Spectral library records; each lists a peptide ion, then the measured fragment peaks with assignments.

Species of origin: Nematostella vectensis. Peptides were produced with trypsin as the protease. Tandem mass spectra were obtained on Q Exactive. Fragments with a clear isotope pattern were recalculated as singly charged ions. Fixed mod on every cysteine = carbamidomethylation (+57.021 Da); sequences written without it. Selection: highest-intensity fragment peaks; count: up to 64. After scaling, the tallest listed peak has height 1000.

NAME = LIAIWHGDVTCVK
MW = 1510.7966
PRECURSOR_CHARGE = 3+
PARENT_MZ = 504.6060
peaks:
[765.344, 1000],
[915.431, 889] "y8",
[199.180, 888] "a2",
[129.102, 801] "y1-18",
[120.081, 729],
[159.092, 653] "immonium W",
[778.375, 600] "y7",
[1101.514, 599] "y9",
[217.137, 580],
[136.076, 542],
[110.071, 470] "immonium H",
[1286.634, 443],
[147.113, 410] "y1",
[130.086, 252] "y1-17",
[1084.478, 242] "y9-17",
[763.376, 241],
[157.133, 218],
[748.399, 210],
[227.175, 206] "b2",
[575.304, 185],
[324.144, 183],
[806.521, 172],
[172.116, 168],
[175.119, 168],
[215.139, 166],
[185.165, 166],
[166.087, 164],
[537.250, 162],
[180.102, 161],
[197.128, 159],
[446.262, 158],
[245.132, 150],
[794.431, 146],
[185.128, 135],
[693.449, 135],
[334.175, 126],
[262.140, 123],
[635.317, 115],
[507.258, 113] "y4",
[799.408, 112],
[133.043, 111] "immonium C(cam)",
[912.489, 108],
[688.384, 106],
[406.214, 106] "y3",
[643.315, 105] "y11^2",
[796.463, 105],
[897.516, 100],
[204.134, 100],
[618.338, 100],
[219.150, 94],
[747.362, 92],
[201.105, 88],
[668.293, 87],
[143.118, 86],
[261.126, 85],
[557.290, 85],
[246.128, 84],
[130.065, 81],
[211.144, 78],
[192.101, 78],
[201.123, 77],
[243.134, 77],
[534.252, 75],
[159.077, 74]
END
Conf.: almost certain, 99%